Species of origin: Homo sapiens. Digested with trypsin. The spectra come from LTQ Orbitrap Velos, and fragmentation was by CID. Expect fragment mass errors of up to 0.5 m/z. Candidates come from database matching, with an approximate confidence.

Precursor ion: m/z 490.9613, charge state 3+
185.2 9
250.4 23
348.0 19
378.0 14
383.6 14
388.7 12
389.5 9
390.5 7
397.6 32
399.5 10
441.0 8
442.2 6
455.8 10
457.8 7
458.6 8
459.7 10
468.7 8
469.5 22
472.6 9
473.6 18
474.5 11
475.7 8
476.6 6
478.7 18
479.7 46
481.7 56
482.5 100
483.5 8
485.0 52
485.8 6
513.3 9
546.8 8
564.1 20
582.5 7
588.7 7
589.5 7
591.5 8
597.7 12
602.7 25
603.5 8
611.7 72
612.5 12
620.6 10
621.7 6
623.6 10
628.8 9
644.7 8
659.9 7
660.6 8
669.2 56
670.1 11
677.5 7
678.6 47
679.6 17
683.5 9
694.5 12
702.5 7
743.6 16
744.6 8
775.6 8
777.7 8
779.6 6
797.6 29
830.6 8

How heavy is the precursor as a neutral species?
1469.862 Da, obtained as 3 × (m/z − 1.00728).

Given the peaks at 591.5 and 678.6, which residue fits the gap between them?
They sit 87.1 apart, and that matches serine (S) (residue mass 87.0).

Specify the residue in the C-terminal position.
K, lysine.

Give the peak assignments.
250.4  y2
591.5  y5
678.6  y6
777.7  y7
457.8  y8^2+
564.1  y10^2+
620.6  y11^2+
669.2  y12^2+
694.5  b6
348.0  b6^2+
397.6  b7^2+
441.0  b8^2+
546.8  b10^2+
611.7  b11^2+
677.5  b6-NH3
775.6  b7-H2O
485.0  p-H2O^3+
679.6  y6 13C

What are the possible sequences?
K[Label:13C(6)]PLPDHVSIVEPK[Label:13C(6)], firm

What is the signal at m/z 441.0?
It is b8^2+ at m/z 441.0: the first 8 residues (KPLPDHVS), charge 2+.